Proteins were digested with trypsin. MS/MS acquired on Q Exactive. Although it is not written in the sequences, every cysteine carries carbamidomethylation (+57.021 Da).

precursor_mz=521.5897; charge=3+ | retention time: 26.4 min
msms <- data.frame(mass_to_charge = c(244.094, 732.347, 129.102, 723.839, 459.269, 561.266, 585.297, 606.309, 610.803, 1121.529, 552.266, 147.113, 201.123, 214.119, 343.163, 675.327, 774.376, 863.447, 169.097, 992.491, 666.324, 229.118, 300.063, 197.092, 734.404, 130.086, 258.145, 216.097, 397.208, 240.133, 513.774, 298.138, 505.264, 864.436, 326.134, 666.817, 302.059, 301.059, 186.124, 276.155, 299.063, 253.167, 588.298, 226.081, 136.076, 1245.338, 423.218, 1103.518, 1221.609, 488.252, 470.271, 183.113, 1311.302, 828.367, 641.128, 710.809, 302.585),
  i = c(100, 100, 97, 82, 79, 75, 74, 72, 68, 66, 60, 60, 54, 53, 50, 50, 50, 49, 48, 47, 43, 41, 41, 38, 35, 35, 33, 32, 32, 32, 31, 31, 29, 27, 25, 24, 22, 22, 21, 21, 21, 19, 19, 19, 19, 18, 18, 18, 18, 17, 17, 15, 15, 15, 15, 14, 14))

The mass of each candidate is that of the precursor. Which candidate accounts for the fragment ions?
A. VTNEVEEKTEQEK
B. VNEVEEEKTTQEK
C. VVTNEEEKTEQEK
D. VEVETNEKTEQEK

Which one? B, VNEVEEEKTTQEK. Matching b and y ions: 4 for A, 14 for B, 3 for C and 4 for D.

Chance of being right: 0.99
Interpreted peaks: y1-H2O 129.102 | y1-NH3 130.086 | y1 147.113 | a2 186.124 | b2-NH3 197.092 | int EV-CO 201.123 | b2 214.119 | int NE-CO 216.097 | int NE-H2O 226.081 | int EV 229.118 | int NE 244.094 | y2-H2O 258.145 | y2 276.155 | b3-NH3 326.134 | b3 343.163 | y7-H2O(2+) 423.218 | y4 505.264 | y9-H2O(2+) 552.266 | y9(2+) 561.266 | y5-H2O 588.298 | y5 606.309 | y10(2+) 610.803 | y11-H2O(2+) 666.324 | y11-NH3(2+) 666.817 | y11(2+) 675.327 | y12-NH3(2+) 723.839 | y12(2+) 732.347 | y6 734.404 | y7 863.447 | y8 992.491 | y9-H2O 1103.518 | y9 1121.529